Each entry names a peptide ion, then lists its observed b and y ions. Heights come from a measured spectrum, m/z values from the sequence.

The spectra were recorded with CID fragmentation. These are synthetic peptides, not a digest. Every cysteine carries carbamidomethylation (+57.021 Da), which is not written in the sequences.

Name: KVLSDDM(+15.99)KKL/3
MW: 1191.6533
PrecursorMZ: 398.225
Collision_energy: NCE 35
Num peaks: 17
130.602 8 y2 2+
260.197 8 y2
268.167 100 y4 2+
325.681 76 y5 2+
341.255 8 b3
383.194 20 y6 2+
388.292 28 y3
426.710 16 y7 2+
467.239 4 b8 2+
483.252 76 y8 2+
531.287 12 b9 2+
532.786 92 y9 2+
535.327 4 y4
543.314 24 b5
650.354 4 y5
658.341 32 b6
852.413 8 y7

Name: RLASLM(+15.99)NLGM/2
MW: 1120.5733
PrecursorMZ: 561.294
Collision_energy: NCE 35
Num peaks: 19
207.080 26 y2
270.192 5 b2
320.164 5 y3
341.230 25 b3
344.694 2 b6 2+
401.716 16 b7 2+
428.262 12 b4
434.207 11 y4
458.258 100 b8 2+
486.768 76 b9 2+
541.346 40 b5
581.242 26 y5
688.381 19 b6
694.326 9 y6
781.358 18 y7
802.424 30 b7
852.395 8 y8
915.508 73 b8
972.530 30 b9

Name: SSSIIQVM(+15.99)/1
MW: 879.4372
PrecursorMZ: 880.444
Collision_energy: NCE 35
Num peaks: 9
265.122 6 y2
375.187 23 b4
393.180 32 y3
488.271 15 b5
506.264 31 y4
616.330 28 b6
619.348 5 y5
706.380 8 y6
715.398 100 b7

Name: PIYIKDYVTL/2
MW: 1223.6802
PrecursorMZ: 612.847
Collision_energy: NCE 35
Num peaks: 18
211.144 24 b2
233.150 33 y2
332.218 2 y3
374.207 25 b3
447.242 1 b7 2+
487.292 17 b4
495.281 3 y4
496.776 7 b8 2+
507.779 2 y8 2+
547.300 57 b9 2+
730.413 9 b6
738.403 21 y6
851.487 23 y7
893.477 7 b7
992.545 73 b8
1014.551 100 y8
1093.593 11 b9
1127.635 4 y9

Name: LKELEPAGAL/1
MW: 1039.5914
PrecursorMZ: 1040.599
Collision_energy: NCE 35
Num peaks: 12
371.229 4 b3
428.250 47 y5
484.313 3 b4
557.293 5 y6
613.356 55 b5
670.377 4 y7
710.408 4 b6
781.445 23 b7
799.420 2 y8
838.467 20 b8
909.504 100 b9
927.515 8 y9

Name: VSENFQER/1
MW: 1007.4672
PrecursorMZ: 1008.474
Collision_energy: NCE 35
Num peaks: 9
430.193 2 b4
432.220 3 y3
577.262 7 b5
579.289 10 y4
693.331 100 y5
705.320 3 b6
822.374 8 y6
834.363 2 b7
909.406 3 y7

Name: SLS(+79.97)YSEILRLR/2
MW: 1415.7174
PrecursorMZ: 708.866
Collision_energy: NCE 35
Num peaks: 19
288.203 5 y2
335.740 3 y5 2+
400.261 2 y6 2+
444.304 26 y3
525.309 100 y8 2+
557.388 9 y4
565.268 3 b9 2+
608.808 65 y9 2+
618.217 2 b5
621.810 8 b10 2+
665.350 8 y10 2+
670.472 19 y5
799.515 5 y6
886.547 4 y7
973.428 2 b8
1049.610 2 y8
1129.529 4 b9
1216.609 1 y9
1242.613 4 b10